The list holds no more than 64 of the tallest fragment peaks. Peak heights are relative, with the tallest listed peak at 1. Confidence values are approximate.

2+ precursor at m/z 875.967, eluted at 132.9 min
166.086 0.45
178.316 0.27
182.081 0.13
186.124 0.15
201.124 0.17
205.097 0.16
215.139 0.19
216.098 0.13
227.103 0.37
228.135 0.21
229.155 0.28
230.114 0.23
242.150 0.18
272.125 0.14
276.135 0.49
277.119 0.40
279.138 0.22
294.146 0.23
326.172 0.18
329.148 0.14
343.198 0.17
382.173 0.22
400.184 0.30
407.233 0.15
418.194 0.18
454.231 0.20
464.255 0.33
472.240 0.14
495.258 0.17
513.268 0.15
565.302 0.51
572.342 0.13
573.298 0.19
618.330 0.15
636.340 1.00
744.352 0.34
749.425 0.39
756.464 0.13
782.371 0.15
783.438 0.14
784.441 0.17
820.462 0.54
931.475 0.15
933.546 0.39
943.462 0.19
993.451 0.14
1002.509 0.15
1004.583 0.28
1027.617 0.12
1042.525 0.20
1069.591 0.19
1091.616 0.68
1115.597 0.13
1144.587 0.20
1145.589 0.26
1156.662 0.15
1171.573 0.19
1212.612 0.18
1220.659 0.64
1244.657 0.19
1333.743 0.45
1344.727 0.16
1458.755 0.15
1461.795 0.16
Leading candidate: STTGALESAIAIATGKM(+15.99)L [confident, 99%]
Theoretical neutral mass: 1749.9183 Da
Cleavages seen: 13 of 17
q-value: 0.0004
Order not fixed by the main ion series: S1-T3, G4-A5, M17-L18
Interpreted peaks: 279.138 y2 +M(+15.99)L; 407.233 y3 +K; 464.255 y4 +G; 565.302 y5 +T; 636.340 y6 +A; 749.425 y7 +I; 820.462 y8 +A; 933.546 y9 +I; 1004.583 y10 +A; 1091.616 y11 +S; 1220.659 y12 +E; 1333.743 y13 +L; 1461.795 y15 +GA; 418.194 b5; 931.475 b10; 1002.509 b11 +A; 1115.597 b12 +I; 215.139 y2-CH4SO; 572.342 y6-CH4SO; 618.330 y6-H2O; 756.464 y8-CH4SO; 1027.617 y11-CH4SO; 1156.662 y12-CH4SO; 272.125 b3-H2O; 329.148 b4-H2O; 400.184 b5-H2O; 513.268 b6-H2O; 186.124 internal-GK; 230.114 internal-TGA; 242.150 internal-GAL; 343.198 internal-TGAL

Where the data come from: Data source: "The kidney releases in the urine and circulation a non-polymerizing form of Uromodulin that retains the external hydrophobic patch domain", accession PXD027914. The sample was obtained from Homo sapiens. Enzymatic digestion was performed using chymotrypsin. Fragmentation: HCD.